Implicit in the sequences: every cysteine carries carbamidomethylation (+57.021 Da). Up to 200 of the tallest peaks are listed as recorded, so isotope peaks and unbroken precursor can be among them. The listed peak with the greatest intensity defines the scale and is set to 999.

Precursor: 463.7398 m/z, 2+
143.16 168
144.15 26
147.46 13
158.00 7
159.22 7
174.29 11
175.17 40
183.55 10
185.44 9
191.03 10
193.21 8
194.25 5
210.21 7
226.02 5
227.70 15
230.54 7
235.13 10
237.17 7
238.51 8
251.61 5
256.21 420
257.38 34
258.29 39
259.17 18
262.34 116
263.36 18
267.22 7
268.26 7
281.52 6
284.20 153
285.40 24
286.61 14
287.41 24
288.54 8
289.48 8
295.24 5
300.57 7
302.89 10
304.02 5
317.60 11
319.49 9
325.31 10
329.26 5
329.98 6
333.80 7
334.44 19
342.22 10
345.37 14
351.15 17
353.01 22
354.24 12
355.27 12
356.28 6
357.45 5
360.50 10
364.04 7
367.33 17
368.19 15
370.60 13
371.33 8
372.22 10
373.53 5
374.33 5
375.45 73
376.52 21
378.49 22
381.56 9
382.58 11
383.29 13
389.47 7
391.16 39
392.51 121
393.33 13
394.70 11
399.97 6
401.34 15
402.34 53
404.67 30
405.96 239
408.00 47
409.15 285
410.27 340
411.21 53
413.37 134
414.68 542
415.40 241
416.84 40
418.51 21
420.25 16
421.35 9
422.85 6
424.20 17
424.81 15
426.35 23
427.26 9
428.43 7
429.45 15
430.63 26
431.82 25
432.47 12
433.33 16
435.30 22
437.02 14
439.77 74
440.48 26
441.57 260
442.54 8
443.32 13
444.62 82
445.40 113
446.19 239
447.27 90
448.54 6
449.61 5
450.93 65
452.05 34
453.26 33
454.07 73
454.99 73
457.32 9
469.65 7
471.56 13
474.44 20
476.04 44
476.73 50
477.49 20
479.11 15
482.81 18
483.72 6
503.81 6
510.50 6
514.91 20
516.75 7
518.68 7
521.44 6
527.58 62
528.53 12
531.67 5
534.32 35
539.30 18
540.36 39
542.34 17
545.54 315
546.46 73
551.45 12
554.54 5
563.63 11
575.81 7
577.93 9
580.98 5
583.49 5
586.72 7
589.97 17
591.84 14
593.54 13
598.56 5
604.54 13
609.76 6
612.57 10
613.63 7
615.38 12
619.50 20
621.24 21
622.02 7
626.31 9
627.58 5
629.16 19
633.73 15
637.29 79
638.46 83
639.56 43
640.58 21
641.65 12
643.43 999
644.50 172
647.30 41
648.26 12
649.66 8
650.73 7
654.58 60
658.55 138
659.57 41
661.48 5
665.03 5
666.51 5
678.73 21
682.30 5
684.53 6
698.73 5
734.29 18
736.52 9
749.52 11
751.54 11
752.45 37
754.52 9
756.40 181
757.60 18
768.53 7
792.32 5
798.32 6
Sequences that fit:
1. VALTS[Phospho]ISR [85%]
2. VALT[Phospho]SISR [10%]
Too few site-determining ions to place the modification firmly.
Modifications: phosphorylation on S5 | Precursor error: +1.8 ppm | Matched intensity: 43% | Bond coverage: 5 of 7 | Observed mass: 925.465 Da
Peak assignments for the leading candidate:
143.16  a2
175.17  y1
256.21  a3
262.34  y2
284.20  b3
375.45  y3
376.52  y3 isotope
414.68  p-H3PO4++
534.32  b5-H2O
545.54  y5-H3PO4
546.46  y5-H3PO4 isotope
643.43  y5
644.50  y5 isotope
647.30  b6-H2O
648.26  b6-H2O isotope
654.58  b7-H3PO4
658.55  y6-H3PO4
659.57  y6-H3PO4 isotope
752.45  b7
756.40  y6
757.60  y6 isotope

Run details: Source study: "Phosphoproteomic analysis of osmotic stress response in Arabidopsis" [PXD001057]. Taxon: Arabidopsis thaliana. Seedlings grown in liquid culture 10 d with 14N or 15N nitrogen; mixed 1:1 (treated/control); soluble proteins methanol/chloroform precipitated, trypsin digested, SCX fractionated, TiO2 phosphopeptide enrichment, LC-MS/MS on LTQ Orbitrap. Instrument = LTQ Orbitrap. Fragment masses are of low resolution, good to about 0.5 m/z.